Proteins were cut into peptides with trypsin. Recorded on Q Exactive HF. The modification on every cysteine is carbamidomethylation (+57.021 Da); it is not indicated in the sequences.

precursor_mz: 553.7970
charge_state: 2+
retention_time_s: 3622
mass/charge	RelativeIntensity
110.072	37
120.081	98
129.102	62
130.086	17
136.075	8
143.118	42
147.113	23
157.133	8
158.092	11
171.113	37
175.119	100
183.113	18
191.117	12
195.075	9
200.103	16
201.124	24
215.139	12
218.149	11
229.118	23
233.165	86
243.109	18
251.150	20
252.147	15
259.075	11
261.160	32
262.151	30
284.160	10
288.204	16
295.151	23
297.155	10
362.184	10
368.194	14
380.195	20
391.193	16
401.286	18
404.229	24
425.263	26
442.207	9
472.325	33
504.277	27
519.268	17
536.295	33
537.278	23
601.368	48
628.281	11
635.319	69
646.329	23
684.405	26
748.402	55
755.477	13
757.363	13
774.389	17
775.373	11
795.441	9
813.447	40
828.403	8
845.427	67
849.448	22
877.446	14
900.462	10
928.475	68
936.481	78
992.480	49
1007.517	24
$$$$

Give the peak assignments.
175.119,y1 +R
262.151,y2 +S
391.193,y3 +E
504.277,y4 +I
635.319,y5 +M
748.402,y6 +L
849.448,y7 +T
936.481,y8 +S
1007.517,y9 +A
171.113,b2 +VA
158.092,y1-NH3
143.118,a2

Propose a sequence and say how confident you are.
VASTLMIESR, probability 0.99
Probable co-eluting peptide: IDEM[+15.9949]EALIR, charge 2, m/z 553.28; its peaks: b2 229.118, y2 288.204, y3 401.286, y4 472.325, y5 601.368, y7 877.446